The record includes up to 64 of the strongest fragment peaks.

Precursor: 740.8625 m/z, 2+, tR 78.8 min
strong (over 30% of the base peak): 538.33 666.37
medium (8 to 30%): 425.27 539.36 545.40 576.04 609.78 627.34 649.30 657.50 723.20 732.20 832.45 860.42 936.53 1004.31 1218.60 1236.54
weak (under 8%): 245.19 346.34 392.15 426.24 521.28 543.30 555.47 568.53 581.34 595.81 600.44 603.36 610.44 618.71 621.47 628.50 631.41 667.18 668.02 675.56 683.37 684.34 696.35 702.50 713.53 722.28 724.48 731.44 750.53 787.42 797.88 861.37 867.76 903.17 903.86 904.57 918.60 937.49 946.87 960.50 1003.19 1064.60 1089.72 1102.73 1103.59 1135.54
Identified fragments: 346.34 = y3 +TLL, 545.40 = y5 +QA, 731.44 = y7 +GE, 832.45 = y8 +T, 960.50 = y9 +Q, 1089.72 = y10 +E, 1218.60 = y11 +E, 392.15 = b3 +VYE, 521.28 = b4 +E, 649.30 = b5 +Q, 936.53 = b8 +TGE, 1064.60 = b9 +Q, 1135.54 = b10 +A, 1236.54 = b11 +T, 631.41 = b5-H2O, 937.49 = b8 13C
Best match: VYEEQTGEQATLL
Certainty: 99%
Modified residues: none
Cleavages seen: 9 of 12
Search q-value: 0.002
Organism: Thermaerobacillus caldiproteolyticus
Measured neutral mass: 1479.710 Da
Termini: one end was not made by the enzyme
Residues whose order the peaks leave open: V1-Y2, G7-E8

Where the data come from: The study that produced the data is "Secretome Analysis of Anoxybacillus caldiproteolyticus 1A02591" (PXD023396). organism=Thermaerobacillus caldiproteolyticus. Secreted proteases of a thermophilic deep-sea hydrothermal vent bacterium were surveyed to understand its role in organic nitrogen degradation. The strain was grown in casein medium and the culture supernatant proteome was analysed in a single run. Conditions of this sample: strain: 1A02591; material: culture supernatant (secretome); medium: casein medium (0.3% casein, 0.2% yeast extract, artificial seawater, pH 7.5); time: 12 h growth at 55°C; extract: TCA/acetone precipitated proteins, trypsin digest; genome: JAEILW000000000. The digestion used trypsin. The instrument in this experiment was LTQ Orbitrap Elite; ions were fragmented by CID. Fragment masses are of low resolution, good to about 0.5 m/z.